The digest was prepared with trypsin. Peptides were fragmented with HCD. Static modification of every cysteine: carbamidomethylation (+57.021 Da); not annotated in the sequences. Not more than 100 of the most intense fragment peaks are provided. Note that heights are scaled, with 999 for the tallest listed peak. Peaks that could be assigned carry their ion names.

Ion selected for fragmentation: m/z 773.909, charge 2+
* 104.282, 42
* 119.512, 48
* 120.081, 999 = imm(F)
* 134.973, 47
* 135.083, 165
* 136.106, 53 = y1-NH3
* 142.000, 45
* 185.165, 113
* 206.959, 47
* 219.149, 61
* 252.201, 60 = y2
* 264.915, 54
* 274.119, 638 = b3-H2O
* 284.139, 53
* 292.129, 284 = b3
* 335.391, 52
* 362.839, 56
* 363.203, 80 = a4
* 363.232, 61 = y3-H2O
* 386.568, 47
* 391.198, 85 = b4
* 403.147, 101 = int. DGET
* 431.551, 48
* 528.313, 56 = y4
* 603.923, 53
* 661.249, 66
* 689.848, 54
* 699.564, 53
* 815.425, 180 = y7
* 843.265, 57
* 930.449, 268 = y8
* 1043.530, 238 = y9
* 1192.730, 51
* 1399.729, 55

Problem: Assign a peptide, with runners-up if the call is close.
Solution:
1) GSFVLLDGETFEVK[Label:13C(6)]: 0.99

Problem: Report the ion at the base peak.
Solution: m/z 120.081 is labelled imm(F), which refers to the immonium ion of phenylalanine.

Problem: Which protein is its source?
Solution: Selenium-binding protein 2 (Selenbp2, Q63836), residues 161 to 174; the same sequence is also encoded elsewhere (other genes: 1).